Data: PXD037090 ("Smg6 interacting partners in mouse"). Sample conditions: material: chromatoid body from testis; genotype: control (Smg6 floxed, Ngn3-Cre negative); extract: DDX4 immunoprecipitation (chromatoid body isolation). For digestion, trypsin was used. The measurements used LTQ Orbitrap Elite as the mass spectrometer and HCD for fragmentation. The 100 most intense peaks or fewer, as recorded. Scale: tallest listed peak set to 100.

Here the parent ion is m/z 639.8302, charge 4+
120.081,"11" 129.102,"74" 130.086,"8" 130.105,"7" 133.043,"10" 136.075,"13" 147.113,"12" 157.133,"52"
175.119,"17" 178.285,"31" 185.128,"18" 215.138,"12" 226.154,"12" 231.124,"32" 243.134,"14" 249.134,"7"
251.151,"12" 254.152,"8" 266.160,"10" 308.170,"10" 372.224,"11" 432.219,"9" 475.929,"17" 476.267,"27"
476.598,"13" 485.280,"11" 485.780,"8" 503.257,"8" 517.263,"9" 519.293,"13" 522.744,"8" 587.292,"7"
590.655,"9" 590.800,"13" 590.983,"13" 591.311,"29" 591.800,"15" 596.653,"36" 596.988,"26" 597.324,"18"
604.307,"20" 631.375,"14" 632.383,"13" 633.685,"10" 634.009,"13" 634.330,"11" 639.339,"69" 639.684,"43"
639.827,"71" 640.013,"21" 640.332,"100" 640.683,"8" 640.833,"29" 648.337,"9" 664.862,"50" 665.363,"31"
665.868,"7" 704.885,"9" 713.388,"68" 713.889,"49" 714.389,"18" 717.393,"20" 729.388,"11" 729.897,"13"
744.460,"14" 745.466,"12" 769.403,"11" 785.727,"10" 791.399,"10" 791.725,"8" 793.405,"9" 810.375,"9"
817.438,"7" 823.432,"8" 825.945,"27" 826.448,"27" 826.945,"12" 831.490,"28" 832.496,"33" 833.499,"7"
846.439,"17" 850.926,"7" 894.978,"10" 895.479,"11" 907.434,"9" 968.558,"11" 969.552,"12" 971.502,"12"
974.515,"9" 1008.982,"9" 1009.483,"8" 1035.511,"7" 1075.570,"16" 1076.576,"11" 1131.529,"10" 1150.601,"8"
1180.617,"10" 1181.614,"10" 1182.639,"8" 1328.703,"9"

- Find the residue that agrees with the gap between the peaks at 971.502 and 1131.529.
  A residue mass of 160.031, that of cysteine (C) with carbamidomethylation, matches the observed gap of 160.027.

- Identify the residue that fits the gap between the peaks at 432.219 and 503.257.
  The gap comes to 71.038. The residue that fits is alanine (A), residue mass 71.037.

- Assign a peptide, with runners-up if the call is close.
  AIEVKSEVDC[+57.0215]PPGVTKEITAGAER (0.99)

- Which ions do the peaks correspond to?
  133.043 is C(cam) immonium, 157.133 is a2+, 175.119 is y1+, 185.128 is b2+, 254.152 is int(PGV), 432.219 is y4+, 475.929 is y14+++, 476.267 is y14+++ M+1, 476.598 is y14+++ M+2, 503.257 is y5+, 604.307 is y6+, 639.827 is parent++++, 664.862 is y13++, 665.363 is y13++ M+1, 665.868 is y13++ M+2, 704.885 is y14-NH3++, 713.388 is y14++, 713.889 is y14++ M+1, 714.389 is y14++ M+2, 717.393 is y7+, 791.399 is y22+++, 793.405 is y15++, 846.439 is y8+, 850.926 is y16++, 971.502 is b9+, 974.515 is y9+, 1075.570 is y10+, 1076.576 is y10+ M+1, 1131.529 is b10+, 1328.703 is y13+
Probable second peptide in the scan: KHLEINPDHSIIETLR, charge 3, m/z 639.02; its peaks: 266.160 is b2+, 631.375 is y5+, 744.460 is y6+, 831.490 is y7+, 968.558 is y8+